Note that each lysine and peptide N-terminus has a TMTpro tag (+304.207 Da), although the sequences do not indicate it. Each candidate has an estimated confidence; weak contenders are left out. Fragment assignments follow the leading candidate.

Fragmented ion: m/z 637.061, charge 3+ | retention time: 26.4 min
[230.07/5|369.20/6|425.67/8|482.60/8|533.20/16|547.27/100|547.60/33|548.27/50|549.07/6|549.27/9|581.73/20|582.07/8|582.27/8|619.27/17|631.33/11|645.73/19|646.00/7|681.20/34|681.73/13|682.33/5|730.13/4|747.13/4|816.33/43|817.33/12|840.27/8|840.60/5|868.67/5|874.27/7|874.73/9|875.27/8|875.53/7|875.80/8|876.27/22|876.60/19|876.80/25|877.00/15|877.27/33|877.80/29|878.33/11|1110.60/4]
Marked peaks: 619.27: y3, 816.33: y5, 369.20: b1(2+), 425.67: b2(2+), 482.60: b3(2+), 547.27: b4(2+), 581.73: b5(2+), 645.73: b6(2+), 681.20: b7(2+), 730.13: b8(2+), 631.33: p-H2O(3+), 817.33: y5 M+1
Best candidate: KLNES(-18.01)QAPK
Confidence: 90%
Calculated mass: 1908.1614 Da; Intensity explained: 43%; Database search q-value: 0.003; Taxon: Staphylococcus aureus; Precursor neutral mass: 1908.161 Da; Order taken from the database: none

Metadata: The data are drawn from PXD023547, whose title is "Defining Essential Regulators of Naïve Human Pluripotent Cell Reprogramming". The biological source of the sample is Homo sapiens. Conditions of this sample: material: pluripotent stem cell chromatin; extract: anti-PCGF3+5 chromatin immunoprecipitation (RIME). Proteolysis was carried out with trypsin. Spectra from Orbitrap Fusion Lumos, fragmentation method CID. Fragment m/z values are accurate only to about 0.5.